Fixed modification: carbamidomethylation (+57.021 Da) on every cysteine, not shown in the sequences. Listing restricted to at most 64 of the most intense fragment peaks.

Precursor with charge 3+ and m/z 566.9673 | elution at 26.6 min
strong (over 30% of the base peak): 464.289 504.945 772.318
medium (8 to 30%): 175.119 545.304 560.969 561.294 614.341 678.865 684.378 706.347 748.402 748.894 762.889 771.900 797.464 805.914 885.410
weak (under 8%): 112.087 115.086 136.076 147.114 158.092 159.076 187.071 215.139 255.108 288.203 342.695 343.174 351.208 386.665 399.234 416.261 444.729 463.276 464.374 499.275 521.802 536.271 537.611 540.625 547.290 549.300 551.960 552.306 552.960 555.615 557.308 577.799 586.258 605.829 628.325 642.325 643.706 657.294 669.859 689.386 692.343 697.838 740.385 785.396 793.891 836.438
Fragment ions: 464.289 y7 2+ | 772.318 b7 | 504.945 y12 3+ | 175.119 y1 | 706.347 b12 2+ | 678.865 y11 2+ | 684.378 y5-NH3 | 561.294 parent-NH3 3+ | 885.410 b8 | 762.889 b13 2+ | 614.341 y10 2+ | 797.464 y6-NH3 | 748.402 y12-NH3 2+ | 805.914 y13-NH3 2+ | 545.304 y4 | 560.969 parent-H2O 3+ | 586.258 b5 | 669.859 y11-H2O 2+ | 386.665 b7 2+ | 577.799 b10 2+ | 416.261 y3 | 158.092 y1-NH3 | 399.234 y3-NH3 | 642.325 b11 2+ | 159.076 a2 | 521.802 y8 2+ | 187.071 b2 | 112.087 immonium R-NH3 | 657.294 b6 | 605.829 y10-NH3 2+ | 342.695 y5-NH3 2+ | 288.203 y2 | 343.174 b3 | 697.838 b12-NH3 2+ | 351.208 y5 2+
Leading candidate: ADRENADIIREQIR
ID confidence: high, 99%
Not ruled out: -
Elemental formula: C69H119N25O25; Mass error: -0.5 ppm; Matched intensity: 79%; Bond coverage: 12 of 13; Organism: Mus musculus; Neutral mass: 1697.880 Da; Order not shown by the fragments: A1-D2

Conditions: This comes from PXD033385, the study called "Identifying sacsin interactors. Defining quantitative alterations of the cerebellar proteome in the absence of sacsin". The study covers Homo sapiens and Mus musculus. The sample: strain: C57BL/6; material: cerebellum; genotype: wild type; extract: whole tissue lysate (8 M urea); method: Orbitrap Exploris 480. The proteins had been digested by trypsin. MS/MS fragmentation: HCD.